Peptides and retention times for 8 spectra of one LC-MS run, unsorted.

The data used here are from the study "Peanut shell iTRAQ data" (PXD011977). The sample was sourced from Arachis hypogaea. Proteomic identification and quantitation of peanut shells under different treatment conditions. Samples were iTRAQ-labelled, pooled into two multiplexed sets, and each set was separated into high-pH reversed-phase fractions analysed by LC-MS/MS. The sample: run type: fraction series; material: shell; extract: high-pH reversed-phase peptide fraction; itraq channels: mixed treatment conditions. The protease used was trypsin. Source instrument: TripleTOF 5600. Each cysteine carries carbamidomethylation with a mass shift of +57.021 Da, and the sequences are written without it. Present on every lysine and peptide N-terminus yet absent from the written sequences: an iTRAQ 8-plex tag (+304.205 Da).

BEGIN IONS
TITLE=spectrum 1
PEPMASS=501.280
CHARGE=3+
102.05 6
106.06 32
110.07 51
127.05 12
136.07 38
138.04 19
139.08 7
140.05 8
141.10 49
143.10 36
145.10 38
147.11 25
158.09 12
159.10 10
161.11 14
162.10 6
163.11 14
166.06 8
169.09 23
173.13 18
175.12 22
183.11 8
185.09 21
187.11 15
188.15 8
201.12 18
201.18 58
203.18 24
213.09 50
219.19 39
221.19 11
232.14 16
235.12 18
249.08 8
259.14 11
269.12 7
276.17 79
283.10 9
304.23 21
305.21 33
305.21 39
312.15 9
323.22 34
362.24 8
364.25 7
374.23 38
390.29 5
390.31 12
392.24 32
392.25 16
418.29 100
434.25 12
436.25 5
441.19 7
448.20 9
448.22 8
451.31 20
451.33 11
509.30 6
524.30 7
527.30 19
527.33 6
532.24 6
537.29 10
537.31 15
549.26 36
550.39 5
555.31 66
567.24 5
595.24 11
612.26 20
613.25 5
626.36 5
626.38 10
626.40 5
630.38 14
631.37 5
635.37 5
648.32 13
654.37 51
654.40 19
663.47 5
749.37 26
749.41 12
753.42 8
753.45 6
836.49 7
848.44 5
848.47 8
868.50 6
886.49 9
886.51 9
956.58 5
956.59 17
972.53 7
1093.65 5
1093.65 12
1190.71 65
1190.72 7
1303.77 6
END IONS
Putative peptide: SYVVTVTGDTR [highly likely]
Assigned peaks: 136.07 = immonium Y | 158.09 = y(1)-NH3 | 175.12 = y(1) | 259.14 = y(2)-NH3 | 276.17 = y(2) | 305.21 = whole tag | 364.25 = a(1) | 392.24 = b(1) | 448.22 = y(4) | 527.30 = a(2) | 532.24 = y(5)-NH3 | 537.31 = b(2)-H2O | 549.26 = y(5) | 555.31 = b(2) | 626.38 = a(3) | 648.32 = y(6) | 654.37 = b(3) | 749.37 = y(7) | 753.45 = b(4) | 836.49 = b(5)-H2O | 848.44 = y(8)
Recorded at 14.1 min

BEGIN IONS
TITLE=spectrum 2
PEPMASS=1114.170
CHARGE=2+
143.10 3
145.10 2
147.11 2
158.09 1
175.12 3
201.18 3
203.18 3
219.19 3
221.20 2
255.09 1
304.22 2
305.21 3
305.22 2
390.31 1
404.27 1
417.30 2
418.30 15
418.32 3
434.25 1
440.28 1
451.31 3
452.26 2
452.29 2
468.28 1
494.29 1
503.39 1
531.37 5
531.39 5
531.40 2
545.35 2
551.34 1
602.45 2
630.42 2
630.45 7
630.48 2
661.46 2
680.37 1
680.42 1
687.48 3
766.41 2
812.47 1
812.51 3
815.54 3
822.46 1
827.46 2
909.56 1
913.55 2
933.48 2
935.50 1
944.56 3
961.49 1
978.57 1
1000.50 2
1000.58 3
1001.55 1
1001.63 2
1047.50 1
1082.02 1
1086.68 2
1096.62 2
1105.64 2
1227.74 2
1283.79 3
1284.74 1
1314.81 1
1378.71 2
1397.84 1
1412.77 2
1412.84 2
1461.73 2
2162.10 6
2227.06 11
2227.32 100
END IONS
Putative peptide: ILVGQEGILSTPAVSAVIR [almost certain]
Assigned peaks: 175.12 = y(1) | 390.31 = a(1) | 418.30 = b(1) | 503.39 = a(2) | 531.39 = b(2) | 545.35 = y(5) | 602.45 = a(3) | 630.45 = b(3) | 687.48 = b(4) | 812.51 = y(8) | 815.54 = b(5) | 913.55 = y(9) | 944.56 = b(6) | 1000.58 = y(10) | 1096.62 = y(11)-NH3 | 1105.64 = precursor-NH3²⁺ | 1227.74 = b(9) | 1283.79 = y(13) | 1314.81 = b(10) | 1397.84 = b(11)-H2O | 1412.84 = y(14)
Recorded at 46.1 min

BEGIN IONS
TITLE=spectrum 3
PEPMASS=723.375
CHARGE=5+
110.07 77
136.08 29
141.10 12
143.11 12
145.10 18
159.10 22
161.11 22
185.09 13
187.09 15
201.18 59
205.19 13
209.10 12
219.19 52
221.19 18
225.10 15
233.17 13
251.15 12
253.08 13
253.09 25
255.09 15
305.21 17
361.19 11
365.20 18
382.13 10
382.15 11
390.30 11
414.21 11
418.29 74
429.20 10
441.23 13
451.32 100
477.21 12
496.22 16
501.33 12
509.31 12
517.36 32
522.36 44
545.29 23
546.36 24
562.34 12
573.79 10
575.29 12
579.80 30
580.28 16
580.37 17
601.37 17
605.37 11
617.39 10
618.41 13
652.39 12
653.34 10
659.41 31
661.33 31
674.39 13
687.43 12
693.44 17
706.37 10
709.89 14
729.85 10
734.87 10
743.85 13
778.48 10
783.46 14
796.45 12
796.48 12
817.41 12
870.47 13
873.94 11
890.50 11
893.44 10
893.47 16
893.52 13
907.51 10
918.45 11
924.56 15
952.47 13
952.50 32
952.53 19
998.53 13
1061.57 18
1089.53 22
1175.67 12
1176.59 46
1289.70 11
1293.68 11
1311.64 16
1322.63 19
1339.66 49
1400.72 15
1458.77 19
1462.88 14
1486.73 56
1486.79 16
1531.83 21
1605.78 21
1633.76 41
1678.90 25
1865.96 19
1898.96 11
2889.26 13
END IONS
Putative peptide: LQAGYDHSYFFISTFIEDHIQHHAK [almost certain]
Assigned peaks: 110.07 = immonium H | 136.08 = immonium Y | 209.10 = HA internal | 225.10 = HS internal | 251.15 = HI internal | 253.09 = DH internal | 390.30 = a(1) | 418.29 = b(1) | 451.32 = y(1) | 522.36 = y(2) | 545.29 = b(7)²⁺ | 546.36 = b(2) | 579.80 = b(8)-H2O²⁺ | 580.28 = b(8)-NH3²⁺ | 617.39 = b(3) | 659.41 = y(3) | 661.33 = b(9)-H2O²⁺ | 709.89 = y(9)²⁺ | 734.87 = b(10)-H2O²⁺ | 796.48 = y(4) | 817.41 = b(11)²⁺ | 873.94 = b(12)²⁺ | 907.51 = y(5)-NH3 | 952.50 = b(6) | 1089.53 = b(16)-NH3²⁺ | 1176.59 = b(8) | 1289.70 = y(8) | 1322.63 = b(9)-NH3 | 1339.66 = b(9) | 1400.72 = y(9)-H2O | 1486.73 = b(10) | 1531.83 = y(10) | 1633.76 = b(11) | 1678.90 = y(11)
Recorded at 49.4 min

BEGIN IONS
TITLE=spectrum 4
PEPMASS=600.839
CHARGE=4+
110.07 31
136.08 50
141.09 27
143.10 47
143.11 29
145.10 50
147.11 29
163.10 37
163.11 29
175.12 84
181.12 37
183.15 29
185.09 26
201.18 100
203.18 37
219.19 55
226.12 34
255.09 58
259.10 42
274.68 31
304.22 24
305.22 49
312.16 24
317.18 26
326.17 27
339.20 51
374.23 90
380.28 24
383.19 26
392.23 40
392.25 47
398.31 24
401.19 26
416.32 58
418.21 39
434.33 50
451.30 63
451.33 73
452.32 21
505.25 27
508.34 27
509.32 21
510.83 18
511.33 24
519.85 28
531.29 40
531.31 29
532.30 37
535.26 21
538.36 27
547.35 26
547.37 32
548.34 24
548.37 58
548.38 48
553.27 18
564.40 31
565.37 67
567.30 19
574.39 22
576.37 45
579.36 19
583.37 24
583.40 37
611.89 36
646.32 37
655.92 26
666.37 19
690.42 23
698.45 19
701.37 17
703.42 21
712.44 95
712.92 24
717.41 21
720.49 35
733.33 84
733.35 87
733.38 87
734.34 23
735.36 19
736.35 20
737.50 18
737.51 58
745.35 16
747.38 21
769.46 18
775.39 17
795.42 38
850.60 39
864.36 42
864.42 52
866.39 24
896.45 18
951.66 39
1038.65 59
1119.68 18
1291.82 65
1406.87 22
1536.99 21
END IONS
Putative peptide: KLTSLASNLMSDLQDR [almost certain]
Assigned peaks: 175.12 = y(1) | 305.22 = whole tag | 418.21 = y(3) | 511.33 = b(4)-NH3²⁺ | 519.85 = b(4)²⁺ | 531.29 = y(4) | 611.89 = b(6)²⁺ | 646.32 = y(5) | 712.44 = b(8)²⁺ | 733.35 = y(6) | 737.51 = b(1) | 850.60 = b(2) | 951.66 = b(3) | 1291.82 = b(7)-H2O | 1406.87 = b(8)-NH3
Recorded at 48.6 min

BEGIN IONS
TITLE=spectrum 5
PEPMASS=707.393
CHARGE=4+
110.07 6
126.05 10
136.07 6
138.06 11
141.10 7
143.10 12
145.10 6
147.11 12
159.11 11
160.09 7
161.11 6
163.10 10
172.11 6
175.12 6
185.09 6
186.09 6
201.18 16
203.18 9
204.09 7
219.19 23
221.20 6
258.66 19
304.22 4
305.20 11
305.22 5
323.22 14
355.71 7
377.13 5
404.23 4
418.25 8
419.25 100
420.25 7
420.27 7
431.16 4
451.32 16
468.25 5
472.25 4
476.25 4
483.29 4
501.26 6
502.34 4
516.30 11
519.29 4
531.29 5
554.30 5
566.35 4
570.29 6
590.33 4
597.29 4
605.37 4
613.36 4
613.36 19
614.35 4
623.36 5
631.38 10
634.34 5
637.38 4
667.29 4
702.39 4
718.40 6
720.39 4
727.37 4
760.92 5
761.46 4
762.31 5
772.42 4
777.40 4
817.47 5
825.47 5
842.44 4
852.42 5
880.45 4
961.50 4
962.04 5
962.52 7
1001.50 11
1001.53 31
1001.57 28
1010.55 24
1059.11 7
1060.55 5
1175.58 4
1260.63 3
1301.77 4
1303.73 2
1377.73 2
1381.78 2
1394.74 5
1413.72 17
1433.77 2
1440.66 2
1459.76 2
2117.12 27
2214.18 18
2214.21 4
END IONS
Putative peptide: NPPPPPSSVESKPSVQASVASR [almost certain]
Assigned peaks: 175.12 = y(1) | 419.25 = b(1) | 476.25 = PPPPS internal | 501.26 = y(10)²⁺ | 516.30 = b(2) | 519.29 = y(5) | 590.33 = y(6) | 597.29 = PPSSVE internal | 613.36 = b(3) | 760.92 = y(12)²⁺ | 817.47 = y(8) | 825.47 = y(13)²⁺ | 962.04 = b(13)²⁺ | 1001.53 = y(10) | 1010.55 = y(17)²⁺ | 2117.12 = y(18) | 2214.21 = y(19)
Recorded at 11.1 min

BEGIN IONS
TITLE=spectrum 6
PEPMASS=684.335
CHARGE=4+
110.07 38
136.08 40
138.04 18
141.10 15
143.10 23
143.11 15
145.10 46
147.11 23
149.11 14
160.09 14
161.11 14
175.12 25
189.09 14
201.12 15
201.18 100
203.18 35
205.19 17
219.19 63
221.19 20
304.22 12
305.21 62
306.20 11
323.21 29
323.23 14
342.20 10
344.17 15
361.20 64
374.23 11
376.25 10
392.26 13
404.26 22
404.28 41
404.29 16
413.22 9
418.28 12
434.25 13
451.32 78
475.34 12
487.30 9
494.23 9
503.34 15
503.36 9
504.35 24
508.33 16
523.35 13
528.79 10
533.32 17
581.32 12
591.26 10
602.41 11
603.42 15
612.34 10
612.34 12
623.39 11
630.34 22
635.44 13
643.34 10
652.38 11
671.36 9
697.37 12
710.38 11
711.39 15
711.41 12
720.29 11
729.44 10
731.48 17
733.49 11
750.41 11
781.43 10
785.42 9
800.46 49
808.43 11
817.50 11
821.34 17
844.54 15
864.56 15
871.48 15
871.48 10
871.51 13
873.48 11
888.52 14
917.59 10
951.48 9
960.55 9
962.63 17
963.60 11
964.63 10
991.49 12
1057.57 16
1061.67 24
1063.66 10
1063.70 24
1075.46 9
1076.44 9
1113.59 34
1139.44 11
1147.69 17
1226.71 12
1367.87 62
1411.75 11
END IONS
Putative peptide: SHTVAAQGGINAALGNM[+15.9949]TEDDWR [almost certain]
Assigned peaks: 110.07 = immonium H | 175.12 = y(1) | 305.21 = whole tag | 344.17 = y(2)-NH3 | 361.20 = y(2) | 528.79 = b(8)²⁺ | 591.26 = y(4) | 612.34 = b(3)-H2O | 630.34 = b(3) | 697.37 = b(12)-H2O²⁺ | 711.41 = b(4)-H2O | 720.29 = y(5) | 800.46 = b(5) | 821.34 = y(6) | 871.48 = b(6) | 1113.59 = b(9) | 1139.44 = y(9) | 1411.75 = b(12)
Recorded at 20.2 min

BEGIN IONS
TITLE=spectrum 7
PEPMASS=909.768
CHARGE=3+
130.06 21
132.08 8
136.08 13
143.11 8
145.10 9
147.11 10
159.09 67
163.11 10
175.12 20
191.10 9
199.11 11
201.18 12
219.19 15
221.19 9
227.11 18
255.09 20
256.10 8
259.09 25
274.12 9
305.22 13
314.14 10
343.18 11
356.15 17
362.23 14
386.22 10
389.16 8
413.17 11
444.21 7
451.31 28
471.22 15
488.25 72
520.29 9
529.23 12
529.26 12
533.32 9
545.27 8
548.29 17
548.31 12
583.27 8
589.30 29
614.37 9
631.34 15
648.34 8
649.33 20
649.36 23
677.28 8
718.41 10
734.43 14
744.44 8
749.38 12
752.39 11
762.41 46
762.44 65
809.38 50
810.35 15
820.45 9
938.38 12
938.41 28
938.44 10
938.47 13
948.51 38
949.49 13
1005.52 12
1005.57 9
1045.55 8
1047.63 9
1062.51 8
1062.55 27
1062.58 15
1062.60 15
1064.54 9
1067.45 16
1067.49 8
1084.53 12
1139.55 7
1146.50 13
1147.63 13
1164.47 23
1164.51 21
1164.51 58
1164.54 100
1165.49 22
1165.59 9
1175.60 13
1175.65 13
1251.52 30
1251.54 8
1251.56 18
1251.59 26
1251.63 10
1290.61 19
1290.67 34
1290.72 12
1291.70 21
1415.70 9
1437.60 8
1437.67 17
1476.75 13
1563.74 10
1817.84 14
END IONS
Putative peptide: GGETIWGGLDWSPEEGYTPSER [almost certain]
Assigned peaks: 136.08 = immonium Y | 159.09 = immonium W | 175.12 = y(1) | 305.22 = whole tag | 314.14 = SPE internal | 356.15 = PEE internal | 362.23 = b(1) | 413.17 = PEEG internal | 471.22 = y(4)-NH3 | 488.25 = y(4) | 589.30 = y(5) | 631.34 = b(4)-H2O | 649.36 = b(4) | 677.28 = PEEGYT internal | 762.44 = b(5) | 809.38 = y(7) | 938.41 = y(8) | 948.51 = b(6) | 1005.52 = b(7) | 1062.55 = b(8) | 1067.45 = y(9) | 1146.50 = y(10)-H2O | 1164.51 = y(10) | 1175.65 = b(9) | 1251.54 = y(11) | 1290.67 = b(10) | 1476.75 = b(11)
Recorded at 43.7 min

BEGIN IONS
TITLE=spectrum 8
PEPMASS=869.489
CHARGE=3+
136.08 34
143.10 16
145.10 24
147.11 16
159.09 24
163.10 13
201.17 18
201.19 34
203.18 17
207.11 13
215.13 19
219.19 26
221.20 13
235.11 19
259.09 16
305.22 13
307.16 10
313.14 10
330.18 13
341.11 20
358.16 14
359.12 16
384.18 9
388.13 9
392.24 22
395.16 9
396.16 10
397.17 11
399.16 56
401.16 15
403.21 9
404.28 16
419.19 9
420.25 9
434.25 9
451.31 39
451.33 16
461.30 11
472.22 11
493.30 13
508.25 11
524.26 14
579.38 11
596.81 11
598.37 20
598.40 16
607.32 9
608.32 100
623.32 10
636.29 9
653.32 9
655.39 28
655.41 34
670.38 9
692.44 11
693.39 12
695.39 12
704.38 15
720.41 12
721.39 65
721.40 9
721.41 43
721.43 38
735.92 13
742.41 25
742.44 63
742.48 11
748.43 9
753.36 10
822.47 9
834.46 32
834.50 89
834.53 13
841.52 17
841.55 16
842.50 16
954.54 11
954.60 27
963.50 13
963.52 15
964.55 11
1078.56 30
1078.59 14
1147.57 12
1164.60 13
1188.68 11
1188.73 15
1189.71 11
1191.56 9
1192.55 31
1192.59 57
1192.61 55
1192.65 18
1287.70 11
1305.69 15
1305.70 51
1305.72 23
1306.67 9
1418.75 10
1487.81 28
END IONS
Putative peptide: STDIIEDNLISFLVSGFK [almost certain]
Assigned peaks: 392.24 = b(1) | 451.31 = y(1) | 493.30 = b(2) | 608.32 = b(3) | 655.41 = y(3) | 721.40 = b(4) | 742.44 = y(4) | 822.47 = y(12)²⁺ | 834.50 = b(5) | 841.52 = y(5) | 954.60 = y(6) | 963.52 = b(6) | 1078.56 = b(7) | 1164.60 = a(8) | 1188.68 = y(8) | 1192.59 = b(8) | 1305.69 = b(9) | 1418.75 = b(10) | 1487.81 = b(11)-H2O
Recorded at 63.0 min